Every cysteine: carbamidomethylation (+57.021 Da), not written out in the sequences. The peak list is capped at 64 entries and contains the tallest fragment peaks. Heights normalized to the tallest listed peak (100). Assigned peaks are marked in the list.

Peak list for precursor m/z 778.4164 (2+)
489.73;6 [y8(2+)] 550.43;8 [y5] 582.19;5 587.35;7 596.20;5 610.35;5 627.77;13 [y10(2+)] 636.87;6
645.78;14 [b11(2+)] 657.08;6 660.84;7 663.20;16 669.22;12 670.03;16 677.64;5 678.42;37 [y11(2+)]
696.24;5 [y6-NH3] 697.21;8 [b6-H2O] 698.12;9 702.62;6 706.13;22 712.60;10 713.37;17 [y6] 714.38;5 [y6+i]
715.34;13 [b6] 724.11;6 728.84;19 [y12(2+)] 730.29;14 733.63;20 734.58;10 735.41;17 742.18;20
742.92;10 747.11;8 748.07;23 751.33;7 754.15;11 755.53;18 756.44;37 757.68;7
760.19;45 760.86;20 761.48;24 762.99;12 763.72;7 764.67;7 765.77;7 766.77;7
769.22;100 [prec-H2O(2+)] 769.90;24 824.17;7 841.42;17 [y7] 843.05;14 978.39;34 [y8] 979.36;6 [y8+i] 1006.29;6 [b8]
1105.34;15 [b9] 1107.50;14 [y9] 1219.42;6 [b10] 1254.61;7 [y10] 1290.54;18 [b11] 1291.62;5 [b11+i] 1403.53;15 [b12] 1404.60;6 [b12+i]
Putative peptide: VTTFEHQYVNAIK[Label:13C(6)] [confident, 99%]
Mods: a heavy SILAC label on K13
Chemical formula: C65[13C]6H108N18O21
Precursor mass error: +2.9 ppm
Intensity explained: 43%
Backbone bonds with an ion: 12 of 12
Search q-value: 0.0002
Protein match: Guanine nucleotide-binding protein subunit alpha-11 (Gna11, P21278)
Order not shown by the fragments: none

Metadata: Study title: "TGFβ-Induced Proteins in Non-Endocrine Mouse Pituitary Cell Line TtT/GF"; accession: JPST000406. The sample material stems from Mus musculus. Recorded for this sample: strain: TtT/GF; material: cultured cells; silac mix: vehicle (light) and SB431542 TGFβ receptor I inhibitor (heavy); fraction: fraction 15. Digestion of the proteins employed trypsin. Data were collected on LTQ Orbitrap. Fragment masses are of low resolution, good to about 0.5 m/z.